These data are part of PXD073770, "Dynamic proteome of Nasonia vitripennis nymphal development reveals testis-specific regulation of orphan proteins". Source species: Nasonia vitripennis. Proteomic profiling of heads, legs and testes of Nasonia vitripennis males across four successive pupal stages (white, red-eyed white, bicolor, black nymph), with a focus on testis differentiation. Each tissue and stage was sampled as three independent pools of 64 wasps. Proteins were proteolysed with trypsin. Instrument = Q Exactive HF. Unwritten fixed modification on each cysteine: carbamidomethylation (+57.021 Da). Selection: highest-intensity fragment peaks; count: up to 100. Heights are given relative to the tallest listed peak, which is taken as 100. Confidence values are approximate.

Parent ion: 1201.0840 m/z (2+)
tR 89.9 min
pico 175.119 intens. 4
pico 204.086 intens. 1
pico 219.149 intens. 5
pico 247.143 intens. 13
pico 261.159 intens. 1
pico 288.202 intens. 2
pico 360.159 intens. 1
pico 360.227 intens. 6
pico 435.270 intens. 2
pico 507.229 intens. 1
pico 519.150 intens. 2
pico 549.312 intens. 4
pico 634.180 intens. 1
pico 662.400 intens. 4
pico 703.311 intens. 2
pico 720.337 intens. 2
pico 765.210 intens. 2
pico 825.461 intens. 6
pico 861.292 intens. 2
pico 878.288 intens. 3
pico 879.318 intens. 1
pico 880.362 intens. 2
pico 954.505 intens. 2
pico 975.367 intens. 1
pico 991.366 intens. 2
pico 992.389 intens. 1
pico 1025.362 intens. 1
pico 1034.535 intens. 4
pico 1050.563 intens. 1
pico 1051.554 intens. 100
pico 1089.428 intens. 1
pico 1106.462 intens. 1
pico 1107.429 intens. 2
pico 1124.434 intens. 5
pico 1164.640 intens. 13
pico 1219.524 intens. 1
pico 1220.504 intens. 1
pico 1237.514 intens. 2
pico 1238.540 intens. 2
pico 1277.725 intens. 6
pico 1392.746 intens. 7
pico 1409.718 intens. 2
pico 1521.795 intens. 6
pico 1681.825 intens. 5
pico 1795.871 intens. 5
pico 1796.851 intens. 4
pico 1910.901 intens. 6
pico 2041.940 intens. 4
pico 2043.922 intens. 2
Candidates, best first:
1. VFIMDNCEDLIPEYLNFIR (confidence 0.99)
Mods: only the fixed ones | Theoretical neutral mass: 2400.1494 Da | Precursor mass error: +1.7 ppm | Matched intensity: 88% | Protein match: Heat shock protein 83 (A0A7M7J988) | Taxon: Nasonia vitripennis | Stretches of unproven order: V1-F2
Peak labels: 175.119: y1, 288.202: y2, 435.270: y3, 549.312: y4, 662.400: y5, 825.461: y6, 954.505: y7, 1051.554: y8, 1164.640: y9, 1277.725: y10, 1392.746: y11, 1521.795: y12, 1681.825: y13, 1795.871: y14, 1910.901: y15, 2041.940: y16, 247.143: b2, 360.227: b3, 720.337: b6, 880.362: b7, 1124.434: b9, 1237.514: b10, 1034.535: y8-NH3, 703.311: b6-NH3, 992.389: b8-NH3, 1219.524: b10-H2O, 1220.504: b10-NH3, 219.149: a2, 261.159: internal FI, 360.159: internal IMD, 507.229: internal FIMD, 519.150: internal DNCE